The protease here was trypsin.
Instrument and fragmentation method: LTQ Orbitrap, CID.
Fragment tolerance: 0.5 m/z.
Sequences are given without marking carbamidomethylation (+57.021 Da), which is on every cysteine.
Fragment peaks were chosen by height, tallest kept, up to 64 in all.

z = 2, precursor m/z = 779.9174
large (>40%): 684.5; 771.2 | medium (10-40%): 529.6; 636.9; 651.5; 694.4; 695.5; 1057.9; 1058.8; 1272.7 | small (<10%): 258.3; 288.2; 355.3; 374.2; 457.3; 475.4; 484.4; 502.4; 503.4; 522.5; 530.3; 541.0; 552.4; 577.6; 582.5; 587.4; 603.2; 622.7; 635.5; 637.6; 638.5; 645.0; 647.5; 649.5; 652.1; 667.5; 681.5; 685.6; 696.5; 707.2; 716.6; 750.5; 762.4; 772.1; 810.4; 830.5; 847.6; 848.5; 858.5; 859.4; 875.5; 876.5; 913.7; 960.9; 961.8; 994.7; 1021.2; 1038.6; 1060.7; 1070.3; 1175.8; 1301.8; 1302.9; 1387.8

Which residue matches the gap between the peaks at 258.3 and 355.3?
Subtraction gives 97.0, which matches the residue mass of proline (P) (97.1).

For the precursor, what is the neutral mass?
1557.820 Da, obtained as 2 × (m/z − 1.00728).

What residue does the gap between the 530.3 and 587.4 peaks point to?
A residue mass of 57.0, that of glycine (G), matches the observed gap of 57.1.

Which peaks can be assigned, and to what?
y2 +LR = 288.2, y4 +EL = 530.3, y5 +G = 587.4, y6 +P = 684.5, y7 +Y = 847.6, y9 +PL = 1057.9, y9²⁺ = 529.6, y10²⁺ +F = 603.2, y11 +P = 1301.8, y11²⁺ = 651.5, b2 +QE = 258.3, b3 +P = 355.3, b4 +F = 502.4, b7 +PLY = 875.5, y6-NH3 = 667.5, b4-H2O = 484.4, b6-H2O = 694.4, b7-NH3 = 858.5, parent-H2O²⁺ = 771.2, y6 M+1 = 685.6, b7-NH3 M+1 = 859.4, b7 M+1 = 876.5, y9 M+1 = 1058.8, y11 M+1 = 1302.9

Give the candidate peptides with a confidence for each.
QEPFPLYPGELLR (prob. 99%)

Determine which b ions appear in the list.
b2, b3, b4 and b7.

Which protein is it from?
Major Vault Protein repeatcontaining protein (ACA1_275390, L8GQU5), residues 65 to 77.

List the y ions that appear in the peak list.
y2, y4, y5, y6, y7, y9, y10 and y11.

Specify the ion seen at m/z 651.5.
m/z 651.5 is y11²⁺: the last 11 residues (PFPLYPGELLR), charge 2+.